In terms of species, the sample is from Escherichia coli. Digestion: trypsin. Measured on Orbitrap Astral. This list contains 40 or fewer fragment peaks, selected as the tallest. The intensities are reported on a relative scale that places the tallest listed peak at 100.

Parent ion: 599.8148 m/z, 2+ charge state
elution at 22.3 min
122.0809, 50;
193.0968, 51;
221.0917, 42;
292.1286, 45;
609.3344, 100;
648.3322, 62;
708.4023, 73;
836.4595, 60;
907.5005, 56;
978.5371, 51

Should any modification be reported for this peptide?
No modification to report.

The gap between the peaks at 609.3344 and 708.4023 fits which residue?
Gap 99.0679: valine (V), residue mass 99.0684.

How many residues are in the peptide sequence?
A total of 11 residues.

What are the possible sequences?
{"GYAAQVASLYR": "confident, 99%"}

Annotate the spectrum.
a2 at 193.0968, b2 at 221.0917, b3 at 292.1286, y5 at 609.3344, y6 at 708.4023, y7 at 836.4595, y8 at 907.5005, y9 at 978.5371

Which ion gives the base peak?
The ion observed at m/z 609.3344 is y5. It represents the last 5 residues (ASLYR), charge 1+.

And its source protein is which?
Protein-methionine-sulfoxide reductase catalytic subunit MsrP (msrP, P76342), residues 316 to 326.

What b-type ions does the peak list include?
b2 and b3.

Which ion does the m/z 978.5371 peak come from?
m/z 978.5371 represents y9, namely the last 9 residues (AAQVASLYR), charge 1+.